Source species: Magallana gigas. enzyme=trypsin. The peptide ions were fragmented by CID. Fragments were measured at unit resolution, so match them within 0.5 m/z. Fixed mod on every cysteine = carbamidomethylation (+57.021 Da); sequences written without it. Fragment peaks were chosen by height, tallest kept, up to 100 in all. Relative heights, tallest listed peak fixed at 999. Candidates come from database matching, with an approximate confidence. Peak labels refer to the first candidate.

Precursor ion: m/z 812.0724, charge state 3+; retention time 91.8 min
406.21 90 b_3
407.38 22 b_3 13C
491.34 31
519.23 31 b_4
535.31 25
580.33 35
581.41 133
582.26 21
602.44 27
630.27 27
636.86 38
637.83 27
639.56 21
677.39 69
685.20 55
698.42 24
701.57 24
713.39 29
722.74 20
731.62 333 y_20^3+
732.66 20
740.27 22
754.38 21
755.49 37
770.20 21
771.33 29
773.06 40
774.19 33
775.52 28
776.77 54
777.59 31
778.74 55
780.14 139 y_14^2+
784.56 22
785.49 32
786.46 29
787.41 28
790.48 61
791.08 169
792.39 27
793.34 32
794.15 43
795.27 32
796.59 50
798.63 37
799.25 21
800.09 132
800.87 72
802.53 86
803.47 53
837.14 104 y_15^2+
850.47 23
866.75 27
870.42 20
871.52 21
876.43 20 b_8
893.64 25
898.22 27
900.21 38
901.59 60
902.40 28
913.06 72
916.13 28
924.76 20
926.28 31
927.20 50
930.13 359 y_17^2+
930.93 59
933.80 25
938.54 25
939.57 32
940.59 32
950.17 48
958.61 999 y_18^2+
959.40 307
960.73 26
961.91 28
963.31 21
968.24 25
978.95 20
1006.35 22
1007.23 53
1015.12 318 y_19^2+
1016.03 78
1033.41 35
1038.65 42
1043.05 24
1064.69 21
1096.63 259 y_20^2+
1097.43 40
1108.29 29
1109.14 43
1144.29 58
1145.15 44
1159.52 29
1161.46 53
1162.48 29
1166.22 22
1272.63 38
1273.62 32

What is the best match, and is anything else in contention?
LEYLGGENNGIAVISM[+15.9949]ERPEAR
Confidence in the match: confident

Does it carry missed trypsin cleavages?
No missed cleavages.

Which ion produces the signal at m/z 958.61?
That's y_18^2+ at m/z 958.61, in other words the last 18 residues (GGENNGIAVISMERPEAR), charge 2+.

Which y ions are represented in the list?
y14, y15, y17, y18, y19 and y20.